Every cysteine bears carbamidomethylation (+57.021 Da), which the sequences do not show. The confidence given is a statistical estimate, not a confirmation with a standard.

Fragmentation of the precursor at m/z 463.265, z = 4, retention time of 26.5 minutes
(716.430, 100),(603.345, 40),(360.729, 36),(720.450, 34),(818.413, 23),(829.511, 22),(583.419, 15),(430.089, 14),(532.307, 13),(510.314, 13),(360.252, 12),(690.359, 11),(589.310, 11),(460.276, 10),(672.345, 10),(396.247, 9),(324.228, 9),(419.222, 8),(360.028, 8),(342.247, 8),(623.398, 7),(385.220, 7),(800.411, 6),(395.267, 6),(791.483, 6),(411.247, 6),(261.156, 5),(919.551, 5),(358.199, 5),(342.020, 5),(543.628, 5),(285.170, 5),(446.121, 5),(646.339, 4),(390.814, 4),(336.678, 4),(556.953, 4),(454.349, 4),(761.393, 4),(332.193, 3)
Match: RLDFGTAGIGAAPIVHVR
Estimated probability: 99%
Mods: none; Chemical formula: C83H136N26O22; Theoretical neutral mass: 1849.0323 Da; Share of listed intensity explained: 40%; Cleavages seen: 11 of 17; Source protein: Immunity MXAN-0049 protein domain-containing protein (MXAN_0484, Q1DF19); Taxon: Myxococcus xanthus; Observed mass: 1849.031 Da; Order not fixed by the main ion series: R1-D3, F4-G5, G10-A11, H16-R18
Assigned peaks: 360.729 is y6²⁺ | 720.450 is y6 | 818.413 is b8 | 510.314 is y4 | 690.359 is b6 | 589.310 is b5 | 460.276 is y9²⁺ | 672.345 is b6-H2O | 396.247 is y7²⁺ | 623.398 is y5 | 385.220 is b3 | 800.411 is b8-H2O | 791.483 is y7 | 411.247 is y3 | 919.551 is y9 | 336.678 is b6-H2O²⁺ | 761.393 is b7

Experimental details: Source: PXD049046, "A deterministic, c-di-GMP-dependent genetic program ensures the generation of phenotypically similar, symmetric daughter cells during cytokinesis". Species sampled: Myxococcus xanthus. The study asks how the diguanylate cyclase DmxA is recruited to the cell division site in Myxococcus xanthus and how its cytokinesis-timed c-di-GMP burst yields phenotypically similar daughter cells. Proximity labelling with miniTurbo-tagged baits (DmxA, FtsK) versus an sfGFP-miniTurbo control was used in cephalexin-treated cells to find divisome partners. Sample conditions: material: cells; treatment: biotin 100 µM and cephalexin 35 µg/ml; time: 4 h; medium: 1% CTT liquid medium; extract: streptavidin enrichment of biotinylated proteins, on-bead tryptic digest. Proteins were subjected to digestion with trypsin. Tandem mass spectra were obtained on Orbitrap Exploris 480 by means of HCD fragmentation.